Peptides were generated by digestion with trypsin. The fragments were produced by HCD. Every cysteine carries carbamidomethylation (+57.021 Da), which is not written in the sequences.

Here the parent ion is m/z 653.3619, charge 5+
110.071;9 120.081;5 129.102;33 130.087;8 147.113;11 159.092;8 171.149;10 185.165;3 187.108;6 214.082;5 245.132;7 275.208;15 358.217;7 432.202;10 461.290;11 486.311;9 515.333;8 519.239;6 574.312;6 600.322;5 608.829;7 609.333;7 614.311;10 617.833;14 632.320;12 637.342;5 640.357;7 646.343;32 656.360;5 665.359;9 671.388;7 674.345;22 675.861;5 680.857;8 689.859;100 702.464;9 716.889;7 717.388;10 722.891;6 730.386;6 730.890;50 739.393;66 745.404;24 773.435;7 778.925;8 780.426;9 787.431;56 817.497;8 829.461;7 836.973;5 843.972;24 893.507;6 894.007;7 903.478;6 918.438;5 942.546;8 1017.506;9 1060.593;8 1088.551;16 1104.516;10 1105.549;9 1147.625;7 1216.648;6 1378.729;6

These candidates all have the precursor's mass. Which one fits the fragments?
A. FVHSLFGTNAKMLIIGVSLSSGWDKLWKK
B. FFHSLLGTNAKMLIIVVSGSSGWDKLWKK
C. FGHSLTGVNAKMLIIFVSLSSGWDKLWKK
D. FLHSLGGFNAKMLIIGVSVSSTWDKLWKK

B = FFHSLLGTNAKMLIIVVSGSSGWDKLWKK.

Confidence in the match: confident
Assigned peaks: 689.859 y12++, 739.393 y13++, 787.431 b14++, 730.890 b13++, 129.102 y1-H2O, 646.343 y11++, 843.972 b15++, 745.404 b6, 674.345 b12++, 1088.551 b10, 275.208 y2, 617.833 y10++, 632.320 b5, 461.290 y3, 147.113 y1, 614.311 b5-H2O, 432.202 b3, 702.464 y5, 110.071 imm(H), 486.311 int. KMLI, 1017.506 b9, 680.857 y12-H2O++, 130.087 y1-NH3, 817.497 y6, 159.092 imm(W), 1060.593 y8, 778.925 b14-NH3++, 609.333 b11++ iso1, 608.829 b11++, 894.007 b16++ iso1, 1147.625 y9, 358.217 int. MLI, 245.132 int. ML, 730.386 y13-H2O++, 519.239 b4, 903.478 b8, 187.108 int. VS, 1216.648 b11, 574.312 y9++, 893.507 b16++, 637.342 y11-H2O++, 120.081 imm(F)